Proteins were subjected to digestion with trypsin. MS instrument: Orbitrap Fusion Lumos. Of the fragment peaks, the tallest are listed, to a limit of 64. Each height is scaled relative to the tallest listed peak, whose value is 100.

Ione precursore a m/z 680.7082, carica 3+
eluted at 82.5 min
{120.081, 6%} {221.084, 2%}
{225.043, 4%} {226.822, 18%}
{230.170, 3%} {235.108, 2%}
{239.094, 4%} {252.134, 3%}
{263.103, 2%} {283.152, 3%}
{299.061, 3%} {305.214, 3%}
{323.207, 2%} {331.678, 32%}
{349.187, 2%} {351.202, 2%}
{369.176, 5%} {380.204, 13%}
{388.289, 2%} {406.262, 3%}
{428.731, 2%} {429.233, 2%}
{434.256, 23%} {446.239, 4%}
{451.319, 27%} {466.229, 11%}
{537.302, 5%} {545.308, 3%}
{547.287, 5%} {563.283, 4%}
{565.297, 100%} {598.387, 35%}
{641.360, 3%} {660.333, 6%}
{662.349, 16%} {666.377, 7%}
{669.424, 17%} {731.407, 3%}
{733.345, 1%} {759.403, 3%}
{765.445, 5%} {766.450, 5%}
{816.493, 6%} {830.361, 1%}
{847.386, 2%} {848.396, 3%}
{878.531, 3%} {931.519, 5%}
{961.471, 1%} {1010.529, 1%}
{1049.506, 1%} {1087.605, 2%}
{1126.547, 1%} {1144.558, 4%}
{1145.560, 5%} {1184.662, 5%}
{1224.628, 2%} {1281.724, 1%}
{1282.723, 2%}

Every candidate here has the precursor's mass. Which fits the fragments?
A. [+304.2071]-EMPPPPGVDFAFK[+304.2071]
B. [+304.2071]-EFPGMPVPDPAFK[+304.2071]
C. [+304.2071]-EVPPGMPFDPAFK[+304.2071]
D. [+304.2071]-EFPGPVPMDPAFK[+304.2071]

Answer: A
Match counts for b and y ions: 15 for A, 4 for B, 4 for C and 5 for D.

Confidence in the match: 99%
Assigned peaks:
y1	451.319
y2	598.387
y3	669.424
y4	816.493
y5	931.519
y7	1087.605
y8	1184.662
y9	1281.724
y9 2+	641.360
b1	434.256
b2	565.297
b3	662.349
b4	759.403
b7	1010.529
b9	1224.628
b2-H2O	547.287
a1	406.262
a2	537.302
a4	731.407
internal DF-CO	235.108
internal PPG	252.134
internal DF	263.103
internal PPPG	349.187
internal PPGV	351.202
internal PGVD	369.176
internal PPPPG	446.239
internal PPGVD	466.229
internal PPPPGV	545.308
internal PPPGVD	563.283
imm F	120.081
cleaved tag	305.214
y9 isotope	1282.723